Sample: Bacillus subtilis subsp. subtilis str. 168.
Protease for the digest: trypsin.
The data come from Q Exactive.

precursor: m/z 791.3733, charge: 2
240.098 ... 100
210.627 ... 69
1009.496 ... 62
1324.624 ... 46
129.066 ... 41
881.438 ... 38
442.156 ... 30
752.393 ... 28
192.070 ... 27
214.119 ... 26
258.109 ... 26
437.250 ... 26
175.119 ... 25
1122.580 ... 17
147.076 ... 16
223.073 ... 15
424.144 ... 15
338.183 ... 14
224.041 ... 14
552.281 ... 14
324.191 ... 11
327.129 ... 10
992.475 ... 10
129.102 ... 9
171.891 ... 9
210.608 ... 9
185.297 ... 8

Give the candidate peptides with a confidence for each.
EQSDIQETVDVYR 0.99

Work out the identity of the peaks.
175.119 [y1+]; 338.183 [y2+]; 437.250 [y3+]; 552.281 [y4+]; 752.393 [y6+]; 881.438 [y7+]; 1009.496 [y8+]; 1122.580 [y9+]; 1324.624 [y11+]; 258.109 [b2+]; 992.475 [y8-NH3+]; 240.098 [b2-H2O+]; 327.129 [b3-H2O+]; 442.156 [b4-H2O+]

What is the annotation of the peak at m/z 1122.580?
The peak at m/z 1122.580 belongs to y9+, i.e. the last 9 residues (IQETVDVYR), charge 1+.

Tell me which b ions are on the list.
b2.